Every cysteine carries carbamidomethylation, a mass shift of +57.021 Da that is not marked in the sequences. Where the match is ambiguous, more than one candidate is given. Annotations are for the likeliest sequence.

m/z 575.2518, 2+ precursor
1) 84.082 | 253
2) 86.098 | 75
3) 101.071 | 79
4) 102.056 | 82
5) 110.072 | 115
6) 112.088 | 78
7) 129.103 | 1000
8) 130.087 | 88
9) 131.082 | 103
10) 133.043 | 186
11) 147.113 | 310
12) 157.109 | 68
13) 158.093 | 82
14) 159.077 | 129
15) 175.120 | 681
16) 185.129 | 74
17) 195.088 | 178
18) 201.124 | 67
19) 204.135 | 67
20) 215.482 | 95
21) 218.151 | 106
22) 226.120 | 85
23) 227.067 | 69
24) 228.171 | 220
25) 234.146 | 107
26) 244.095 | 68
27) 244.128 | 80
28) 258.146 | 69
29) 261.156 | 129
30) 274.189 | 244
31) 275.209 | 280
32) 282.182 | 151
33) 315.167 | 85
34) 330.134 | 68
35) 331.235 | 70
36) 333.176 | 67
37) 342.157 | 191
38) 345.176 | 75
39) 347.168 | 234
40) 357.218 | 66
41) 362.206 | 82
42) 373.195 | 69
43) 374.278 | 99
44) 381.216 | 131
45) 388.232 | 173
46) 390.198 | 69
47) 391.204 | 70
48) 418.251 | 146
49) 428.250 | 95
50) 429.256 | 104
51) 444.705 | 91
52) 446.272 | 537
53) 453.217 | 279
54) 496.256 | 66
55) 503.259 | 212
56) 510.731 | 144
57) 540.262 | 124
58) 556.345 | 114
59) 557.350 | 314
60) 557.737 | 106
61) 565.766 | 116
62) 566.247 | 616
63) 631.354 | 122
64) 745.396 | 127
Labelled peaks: 175.120: y1 +R, 274.189: y2 +V, 388.232: y3 +N, 503.259: y4 +D, 631.354: y5 +K, 745.396: y6 +N, 453.217: y7(2+) +C, 510.731: y8(2+) +D, 157.109: y1-H2O, 158.093: y1-NH3, 444.705: y7-NH3(2+), 227.067: b2-H2O, 102.056: a1, 566.247: p-H2O(2+), 84.082: immonium K-NH3, 112.088: immonium R-NH3, 133.043: immonium C(cam)
Possible sequences: {"EDCNKDNVR": "high, 99%"}
Mods: only the fixed ones
Mass error: +0.9 ppm
Matched intensity: 34%
Cleavages seen: 8 of 8
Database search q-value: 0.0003
Precursor neutral mass: 1148.489 Da

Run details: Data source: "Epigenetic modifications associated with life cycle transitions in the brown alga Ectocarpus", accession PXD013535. Taxonomy: Ectocarpus siliculosus. Sample details: strain: Ec32; material: histones from isolated nuclei; extract: acid-extracted histones, SDS-PAGE gel band, protease digest. Enzymatic digestion was performed using trypsin. Instrument = Q Exactive HF-X; fragmentation = HCD.